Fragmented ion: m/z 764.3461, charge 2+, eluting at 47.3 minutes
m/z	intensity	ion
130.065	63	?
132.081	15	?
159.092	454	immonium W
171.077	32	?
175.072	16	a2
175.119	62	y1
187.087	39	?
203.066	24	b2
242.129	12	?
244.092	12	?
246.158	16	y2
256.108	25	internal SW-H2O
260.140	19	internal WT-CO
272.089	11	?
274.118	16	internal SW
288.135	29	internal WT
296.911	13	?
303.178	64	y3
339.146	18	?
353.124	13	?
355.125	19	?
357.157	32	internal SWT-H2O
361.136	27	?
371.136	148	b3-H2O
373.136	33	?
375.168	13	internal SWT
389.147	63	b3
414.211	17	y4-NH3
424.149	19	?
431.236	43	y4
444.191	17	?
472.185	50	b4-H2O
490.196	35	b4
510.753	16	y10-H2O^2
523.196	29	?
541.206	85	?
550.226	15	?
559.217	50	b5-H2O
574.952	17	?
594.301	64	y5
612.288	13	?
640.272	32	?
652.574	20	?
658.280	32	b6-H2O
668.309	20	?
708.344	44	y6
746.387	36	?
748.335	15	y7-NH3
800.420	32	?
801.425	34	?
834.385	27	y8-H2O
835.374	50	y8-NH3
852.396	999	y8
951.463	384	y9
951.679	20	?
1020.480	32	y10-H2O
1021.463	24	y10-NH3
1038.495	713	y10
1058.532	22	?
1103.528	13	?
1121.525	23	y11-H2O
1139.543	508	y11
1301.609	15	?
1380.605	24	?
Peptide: DSWTSVSGNYQGAR
Confidence in the match: firm
PTMs: none
Chemical formula: C64H94N20O24
Theoretical neutral mass: 1526.6750 Da
Error: +1.7 ppm
Backbone bonds with an ion: 11 of 13
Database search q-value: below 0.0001
Species: Toxoplasma gondii

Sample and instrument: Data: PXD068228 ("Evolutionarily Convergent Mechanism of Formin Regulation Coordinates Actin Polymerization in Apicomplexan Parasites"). Sample organism: Toxoplasma gondii ME49. Sample details: strain: ME49; extract: in-gel tryptic digest. The digestion used trypsin. Which instrument? Orbitrap Eclipse.